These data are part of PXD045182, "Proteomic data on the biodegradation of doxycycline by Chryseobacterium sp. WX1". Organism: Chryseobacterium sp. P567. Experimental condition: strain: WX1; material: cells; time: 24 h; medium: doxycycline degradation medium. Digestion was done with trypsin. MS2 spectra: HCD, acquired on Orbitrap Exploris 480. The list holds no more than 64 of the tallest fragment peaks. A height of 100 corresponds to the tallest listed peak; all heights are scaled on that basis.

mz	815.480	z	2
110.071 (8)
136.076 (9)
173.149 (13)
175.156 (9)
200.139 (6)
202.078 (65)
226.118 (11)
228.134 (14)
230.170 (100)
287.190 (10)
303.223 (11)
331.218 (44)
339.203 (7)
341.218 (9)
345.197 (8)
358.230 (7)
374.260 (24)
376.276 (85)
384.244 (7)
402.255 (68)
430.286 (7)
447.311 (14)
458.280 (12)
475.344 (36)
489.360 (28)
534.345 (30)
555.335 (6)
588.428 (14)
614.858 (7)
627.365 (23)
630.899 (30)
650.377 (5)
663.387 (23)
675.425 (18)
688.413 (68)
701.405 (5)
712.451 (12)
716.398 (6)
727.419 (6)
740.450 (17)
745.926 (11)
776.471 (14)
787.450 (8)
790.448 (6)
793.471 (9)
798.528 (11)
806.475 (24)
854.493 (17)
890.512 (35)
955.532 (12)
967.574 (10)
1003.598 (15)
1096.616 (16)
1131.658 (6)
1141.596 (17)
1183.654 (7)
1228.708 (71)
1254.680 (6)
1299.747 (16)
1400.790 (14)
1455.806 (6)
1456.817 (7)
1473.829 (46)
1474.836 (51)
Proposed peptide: (tmt)-TAPQINLESAK(tmt)
Match probability: 99%
Elemental formula: C66[13C]8H126N16[15N]2O22
Backbone bonds with an ion: 10 of 10
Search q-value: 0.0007
Source protein: C-type cytochrome (EU348_06305, A0A411DKC3)
Order not shown by the fragments: none
Assignments:
- internal-IN-CO, 200.139
- internal-PQ, 226.118
- internal-IN, 228.134
- whole tag, 230.170
- a1, 303.223
- b1, 331.218
- internal-PQI, 339.203
- internal-INL, 341.218
- a2, 374.260
- y1, 376.276
- b2-H2O, 384.244
- b2, 402.255
- y2-NH3, 430.286
- y2, 447.311
- y3, 534.345
- y9²⁺, 614.858
- b4, 627.365
- y10²⁺, 650.377
- y4, 663.387
- a5, 712.451
- b5, 740.450
- y5, 776.471
- prec-H2O²⁺, 806.475
- b6, 854.493
- y6, 890.512
- b7, 967.574
- y7, 1003.598
- b8, 1096.616
- y8, 1131.658
- b9, 1183.654
- y9, 1228.708
- b10, 1254.680
- y10, 1299.747